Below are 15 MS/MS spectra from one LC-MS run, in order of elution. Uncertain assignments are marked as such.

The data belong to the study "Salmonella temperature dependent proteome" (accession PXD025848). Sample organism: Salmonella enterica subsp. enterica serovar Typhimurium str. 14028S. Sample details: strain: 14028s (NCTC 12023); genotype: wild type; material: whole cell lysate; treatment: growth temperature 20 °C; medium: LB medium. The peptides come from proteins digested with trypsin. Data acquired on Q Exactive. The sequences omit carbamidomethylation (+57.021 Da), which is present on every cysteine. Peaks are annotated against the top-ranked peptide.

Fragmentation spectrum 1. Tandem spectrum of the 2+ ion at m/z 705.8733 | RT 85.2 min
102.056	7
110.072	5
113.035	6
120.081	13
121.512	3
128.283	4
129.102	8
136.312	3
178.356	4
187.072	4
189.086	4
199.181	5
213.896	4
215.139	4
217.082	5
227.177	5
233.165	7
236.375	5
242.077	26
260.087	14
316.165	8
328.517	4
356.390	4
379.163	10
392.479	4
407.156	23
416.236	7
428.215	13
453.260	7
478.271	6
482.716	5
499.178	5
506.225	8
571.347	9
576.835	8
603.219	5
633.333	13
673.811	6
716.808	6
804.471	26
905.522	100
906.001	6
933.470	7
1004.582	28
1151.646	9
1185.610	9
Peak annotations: 102.056 [Imm-E], 120.081 [Imm-F], 129.102 [y1-H2O+], 242.077 [b2-H2O+], 260.087 [b2+], 379.163 [a3+], 407.156 [b3+], 453.260 [y8++], 478.271 [y4+], 506.225 [b4+], 804.471 [y7+], 905.522 [y8+], 933.470 [b8+], 1004.582 [y9+], 1151.646 [y10+]
Best match: [Carbamyl]-SEFVTVARPYAK
Reliability: low

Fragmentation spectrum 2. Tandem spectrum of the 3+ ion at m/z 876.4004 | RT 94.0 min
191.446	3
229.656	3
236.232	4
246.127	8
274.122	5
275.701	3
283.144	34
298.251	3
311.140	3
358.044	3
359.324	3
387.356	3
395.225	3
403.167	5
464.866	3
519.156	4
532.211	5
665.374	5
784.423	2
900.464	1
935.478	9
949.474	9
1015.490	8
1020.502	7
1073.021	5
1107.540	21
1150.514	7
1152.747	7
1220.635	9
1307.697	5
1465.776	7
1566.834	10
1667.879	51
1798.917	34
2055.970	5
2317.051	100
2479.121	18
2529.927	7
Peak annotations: 283.144 [a2+], 311.140 [b2+], 665.374 [y5+], 935.478 [y18++], 1015.490 [y19++], 1073.021 [y20++], 1150.514 [y22-NH3++], 1307.697 [y12+], 1465.776 [y14+], 1566.834 [y15+], 1667.879 [y16+], 1798.917 [y17+], 2317.051 [y22+]
Best match: FYN[Deamidated]GDCAMTTASSGSLANIRQYAK
Reliability: high

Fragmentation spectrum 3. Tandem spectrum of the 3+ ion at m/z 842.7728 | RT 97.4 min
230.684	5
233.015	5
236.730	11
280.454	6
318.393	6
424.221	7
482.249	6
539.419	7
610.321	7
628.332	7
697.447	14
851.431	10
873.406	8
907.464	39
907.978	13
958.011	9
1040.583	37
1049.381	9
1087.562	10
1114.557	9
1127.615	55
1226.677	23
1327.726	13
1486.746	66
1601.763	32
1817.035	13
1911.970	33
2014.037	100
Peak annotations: 697.447 [y6+], 907.464 [y16++], 1486.746 [y13+], 1601.763 [y14+], 2014.037 [y18+]
Best match: LGENVTVIVN[Deamidated]GDITQCDLPRGVR
Reliability: low

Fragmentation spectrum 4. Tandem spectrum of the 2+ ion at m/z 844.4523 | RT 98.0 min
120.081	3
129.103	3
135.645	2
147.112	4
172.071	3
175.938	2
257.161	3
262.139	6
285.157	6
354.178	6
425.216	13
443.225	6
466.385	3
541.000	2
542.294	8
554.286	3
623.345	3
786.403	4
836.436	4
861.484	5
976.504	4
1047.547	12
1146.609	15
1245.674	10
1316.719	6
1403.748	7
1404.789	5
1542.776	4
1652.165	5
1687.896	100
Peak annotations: 129.103 [y1-H2O+], 147.112 [y1+], 172.071 [b2+], 257.161 [a3+], 262.139 [y2+], 285.157 [b3+], 354.178 [b4-H2O+], 425.216 [b5-H2O+], 443.225 [b5+], 542.294 [b6+], 623.345 [y12++], 861.484 [y8+], 976.504 [y9+], 1047.547 [y10+], 1146.609 [y11+], 1245.674 [y12+], 1316.719 [y13+], 1403.748 [y14+], 1687.896 [precursor+]
Best match: [Carbamyl]-GALSAVVADSRGVTVDK
Reliability: high

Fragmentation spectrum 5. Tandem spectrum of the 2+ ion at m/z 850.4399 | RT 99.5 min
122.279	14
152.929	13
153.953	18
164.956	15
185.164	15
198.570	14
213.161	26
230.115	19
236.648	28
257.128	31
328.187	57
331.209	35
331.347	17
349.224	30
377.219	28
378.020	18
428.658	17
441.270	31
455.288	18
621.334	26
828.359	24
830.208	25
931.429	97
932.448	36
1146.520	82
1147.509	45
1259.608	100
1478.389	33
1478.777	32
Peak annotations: 185.164 [a2+], 213.161 [b2+], 328.187 [b3+], 331.209 [y3+], 441.270 [b4+], 455.288 [internal-LDII], 931.429 [y8+], 1146.520 [y10+], 1259.608 [y11+]
Best match: VLDIINTPEMQN[Deamidated]GVR
Reliability: high

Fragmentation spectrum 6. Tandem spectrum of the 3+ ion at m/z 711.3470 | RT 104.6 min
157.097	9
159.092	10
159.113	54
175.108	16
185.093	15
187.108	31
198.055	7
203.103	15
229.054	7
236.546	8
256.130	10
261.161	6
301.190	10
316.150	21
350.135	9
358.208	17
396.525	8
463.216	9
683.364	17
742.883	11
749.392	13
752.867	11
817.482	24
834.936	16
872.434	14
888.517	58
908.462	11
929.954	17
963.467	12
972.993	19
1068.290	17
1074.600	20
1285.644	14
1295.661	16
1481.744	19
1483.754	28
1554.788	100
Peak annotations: 159.092 [Imm-W], 175.108 [a2+], 185.093 [b2-H2O+], 203.103 [b2+], 256.130 [b3-H2O+], 350.135 [internal-ADY], 683.364 [y13++], 817.482 [y8+], 888.517 [y9+], 1074.600 [y10+]
Best match: TTADYVDAGYWAASAIKEAK as its M+1 isotope
Reliability: high

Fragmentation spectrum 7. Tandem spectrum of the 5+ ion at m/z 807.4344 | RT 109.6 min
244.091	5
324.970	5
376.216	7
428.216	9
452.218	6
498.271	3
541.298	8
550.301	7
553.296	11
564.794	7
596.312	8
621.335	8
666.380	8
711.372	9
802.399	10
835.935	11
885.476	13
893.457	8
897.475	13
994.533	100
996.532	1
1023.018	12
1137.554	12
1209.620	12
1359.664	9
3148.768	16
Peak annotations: 376.216 [y4+], 596.312 [y12-H2O++], 893.457 [b7+], 897.475 [y9+], 994.533 [y10+], 1209.620 [y12+]
Best match: WQTHLINPHIILSKEPQGFIADATINTPN[Deamidated]GHLVASAK
Reliability: low

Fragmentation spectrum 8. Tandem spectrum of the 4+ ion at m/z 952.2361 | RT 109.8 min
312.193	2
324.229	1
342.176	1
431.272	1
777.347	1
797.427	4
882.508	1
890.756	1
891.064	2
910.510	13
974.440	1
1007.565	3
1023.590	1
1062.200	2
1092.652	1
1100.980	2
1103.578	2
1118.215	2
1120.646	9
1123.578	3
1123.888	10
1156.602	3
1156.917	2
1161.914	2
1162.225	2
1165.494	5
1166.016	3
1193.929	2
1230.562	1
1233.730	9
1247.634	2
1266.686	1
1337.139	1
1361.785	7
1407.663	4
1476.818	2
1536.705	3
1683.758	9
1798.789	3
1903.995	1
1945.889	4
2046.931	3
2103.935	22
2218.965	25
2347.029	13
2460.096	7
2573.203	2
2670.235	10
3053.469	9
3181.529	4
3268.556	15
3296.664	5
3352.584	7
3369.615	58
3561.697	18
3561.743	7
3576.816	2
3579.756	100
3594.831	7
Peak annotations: 312.193 [internal-PIT], 324.229 [b3+], 342.176 [internal-NNL], 431.272 [y3+], 890.756 [y23+++], 1023.590 [b9+], 1100.980 [y19-H2O++], 1103.578 [y9+], 1123.888 [y29+++], 1165.494 [y20-NH3++], 1193.929 [y31+++], 1230.562 [y21++], 1233.730 [b11+], 1247.634 [y11+], 1407.663 [y12+], 1536.705 [y13+], 1683.758 [y14+], 1798.789 [y15+], 1945.889 [y16+], 2046.931 [y17+], 2103.935 [y18+], 2218.965 [y19+], 2347.029 [y20+], 2460.096 [y21+], 2573.203 [y22+], 2670.235 [y23+], 3053.469 [y26+], 3181.529 [y27+], 3268.556 [y28+], 3352.584 [y29-NH3+], 3369.615 [y29+], 3561.743 [y31-H2O+], 3579.756 [y31+]
Best match: LIPITSQNRIPLLQN[Deamidated]GTFDFECGSTTNNLERQK
Reliability: low
Next best: LLPITSQNRIPLLQN[Deamidated]GTFDFECGSTTNNLERQK, low
I/L variants: identical fragment masses.

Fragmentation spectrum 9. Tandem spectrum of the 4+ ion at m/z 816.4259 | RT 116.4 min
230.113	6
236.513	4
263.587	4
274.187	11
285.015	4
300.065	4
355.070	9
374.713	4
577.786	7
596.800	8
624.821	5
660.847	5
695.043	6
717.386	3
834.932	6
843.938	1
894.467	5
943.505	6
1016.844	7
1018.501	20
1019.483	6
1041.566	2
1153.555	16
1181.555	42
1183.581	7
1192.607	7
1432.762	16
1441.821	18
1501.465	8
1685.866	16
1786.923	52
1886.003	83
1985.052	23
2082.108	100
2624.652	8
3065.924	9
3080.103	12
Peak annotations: 274.187 [y2+], 834.932 [y15-NH3++], 943.505 [y17++], 1018.501 [b10+], 1041.566 [y19++], 1153.555 [a11+], 1181.555 [b11+], 1441.821 [y13+], 1685.866 [y15+], 1786.923 [y16+], 1886.003 [y17+], 1985.052 [y18+], 2082.108 [y19+]
Best match: ALTERN[Deamidated]GFAGYPVVTEDNELVGIITGRDVR
Reliability: high

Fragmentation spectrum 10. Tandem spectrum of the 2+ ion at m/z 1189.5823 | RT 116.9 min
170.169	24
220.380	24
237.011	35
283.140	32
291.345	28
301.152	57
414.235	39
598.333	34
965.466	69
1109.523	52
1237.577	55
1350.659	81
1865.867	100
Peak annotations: 283.140 [b3-H2O+], 301.152 [b3+], 414.235 [b4+], 965.466 [y9+], 1109.523 [y11+], 1237.577 [y12+], 1350.659 [y13+], 1865.867 [y18+]
Best match: NSVLVDN[Deamidated]GDLIQGSPLGDYMAAK
Reliability: high

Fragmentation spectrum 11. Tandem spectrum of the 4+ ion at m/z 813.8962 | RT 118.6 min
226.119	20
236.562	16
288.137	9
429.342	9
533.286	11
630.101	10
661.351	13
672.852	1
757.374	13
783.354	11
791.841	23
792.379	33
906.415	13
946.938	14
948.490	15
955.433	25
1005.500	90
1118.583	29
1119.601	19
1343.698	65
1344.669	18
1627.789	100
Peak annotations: 226.119 [internal-PQ], 288.137 [b2+], 533.286 [y5+], 661.351 [y6+], 791.841 [b13++], 792.379 [y7+], 948.490 [y9+], 1005.500 [y10+], 1118.583 [y11+], 1343.698 [y13+]
Best match: WTDQSGQERYTTEINVPQIGGVMQMLGGR as its M+1 isotope
Reliability: moderate
Next best: WTDQSGQERYTTEIN[Deamidated]VPQIGGVMQMLGGR, very low
Deamidation and a 13C precursor both add about 1 Da.

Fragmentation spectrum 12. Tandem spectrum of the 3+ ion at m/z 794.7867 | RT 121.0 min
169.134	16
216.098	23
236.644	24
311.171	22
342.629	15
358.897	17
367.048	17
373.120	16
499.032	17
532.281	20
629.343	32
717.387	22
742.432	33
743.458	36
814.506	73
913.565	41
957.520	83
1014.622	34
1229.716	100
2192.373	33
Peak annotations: 216.098 [internal-TN], 311.171 [internal-NPV], 629.343 [b6+], 742.432 [b7+], 743.458 [y7+], 814.506 [y8+], 913.565 [y9+], 957.520 [b9+], 1014.622 [y10+], 1229.716 [y12+]
Best match: KACVGIITNPVNTTVAIAAEVLK
Reliability: high

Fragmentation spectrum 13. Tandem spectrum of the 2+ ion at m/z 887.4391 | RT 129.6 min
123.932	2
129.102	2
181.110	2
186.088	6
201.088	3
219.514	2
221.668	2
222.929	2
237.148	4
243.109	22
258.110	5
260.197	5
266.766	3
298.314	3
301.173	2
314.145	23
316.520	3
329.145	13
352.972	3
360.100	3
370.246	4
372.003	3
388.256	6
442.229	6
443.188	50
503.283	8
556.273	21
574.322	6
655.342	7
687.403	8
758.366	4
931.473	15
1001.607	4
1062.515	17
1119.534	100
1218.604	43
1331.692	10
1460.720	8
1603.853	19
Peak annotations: 129.102 [y1-H2O+], 186.088 [b2+], 201.088 [internal-AE], 243.109 [b3+], 258.110 [internal-GAE], 260.197 [y2+], 314.145 [b4+], 329.145 [internal-AGAE], 370.246 [y3-H2O+], 388.256 [y3+], 443.188 [b5+], 503.283 [y4+], 556.273 [b6+], 574.322 [y5+], 655.342 [b7+], 687.403 [y6+], 931.473 [y8+], 1062.515 [y9+], 1119.534 [y10+], 1218.604 [y11+], 1331.692 [y12+], 1460.720 [y13+]
Best match: [Carbamyl]-AAGAELVGMEDLADQIK
Reliability: high

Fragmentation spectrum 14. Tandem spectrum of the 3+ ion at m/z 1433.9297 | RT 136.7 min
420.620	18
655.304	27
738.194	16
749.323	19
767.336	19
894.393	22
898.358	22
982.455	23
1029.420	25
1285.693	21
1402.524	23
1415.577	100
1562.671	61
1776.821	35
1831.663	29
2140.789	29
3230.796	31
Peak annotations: 655.304 [y6+], 749.323 [b7-H2O+], 767.336 [b7+], 894.393 [y8-NH3+], 898.358 [b8+], 982.455 [y9+], 1029.420 [b9+], 1415.577 [y13+], 1562.671 [y14+], 1776.821 [y16+], 2140.789 [b20-H2O+]
Best match: DGEHQTVMMGWTGDN[Deamidated]GDPDNFFATLFSCDAAQQGSNYSK
Reliability: low
Next best: DGEHQTVMMGWTGDNGDPDNFFATLFSCDAAQQGSNYSK as its M+1 isotope, very low; DGEHQTVMMGWTGDNGDPDN[Deamidated]FFATLFSCDAAQQGSNYSK, very low
Deamidation and a 13C precursor both add about 1 Da.

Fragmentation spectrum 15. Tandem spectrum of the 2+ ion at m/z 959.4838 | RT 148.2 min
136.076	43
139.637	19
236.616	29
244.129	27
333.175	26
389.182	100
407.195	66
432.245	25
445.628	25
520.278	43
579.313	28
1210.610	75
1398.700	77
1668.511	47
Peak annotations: 136.076 [Imm-Y], 244.129 [b2+], 333.175 [y3+], 389.182 [b3-H2O+], 407.195 [b3+], 432.245 [y4+], 520.278 [b4+], 579.313 [y5+], 1210.610 [b12+], 1398.700 [y14+]
Best match: [Carbamyl]-ISYISTGGGAFLEFVEGK
Reliability: low